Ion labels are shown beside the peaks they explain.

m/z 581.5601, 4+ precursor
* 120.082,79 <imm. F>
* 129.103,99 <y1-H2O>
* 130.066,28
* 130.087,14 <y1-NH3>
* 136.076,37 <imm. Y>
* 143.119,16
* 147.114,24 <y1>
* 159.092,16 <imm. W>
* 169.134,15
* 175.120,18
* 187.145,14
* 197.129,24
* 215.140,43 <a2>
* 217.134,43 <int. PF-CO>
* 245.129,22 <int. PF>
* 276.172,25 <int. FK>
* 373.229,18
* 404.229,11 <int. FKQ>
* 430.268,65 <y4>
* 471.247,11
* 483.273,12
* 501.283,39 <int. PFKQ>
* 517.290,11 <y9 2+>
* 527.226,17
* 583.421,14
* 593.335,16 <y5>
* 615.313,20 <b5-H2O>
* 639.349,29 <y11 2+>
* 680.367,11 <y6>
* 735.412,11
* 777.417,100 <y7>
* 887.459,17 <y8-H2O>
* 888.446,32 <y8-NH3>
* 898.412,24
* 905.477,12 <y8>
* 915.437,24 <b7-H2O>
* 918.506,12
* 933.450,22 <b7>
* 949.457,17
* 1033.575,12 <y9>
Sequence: ELFKDWNIPFKQPSYPSVK
Confidence: very high
Not ruled out: none in contention
PTMs: none; Mass error: +2.8 ppm; Intensity explained: 77%; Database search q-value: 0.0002; Organism: Homo sapiens; Neutral mass: 2322.211 Da; Residues the ladder does not order: E1-N7, P9-F10, P16-V18

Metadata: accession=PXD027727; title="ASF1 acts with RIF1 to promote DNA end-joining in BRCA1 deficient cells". Source organism: Homo sapiens. Conditions of this sample: strain: HEK293T; material: cells; genotype: SFB tag knock-in at endogenous RIF1 N-terminus; treatment: bait: SFB-RIF1; extract: chromatin fraction, tandem affinity purification. Cleaved with trypsin. Acquisition details: instrument Q Exactive HF, fragmentation HCD.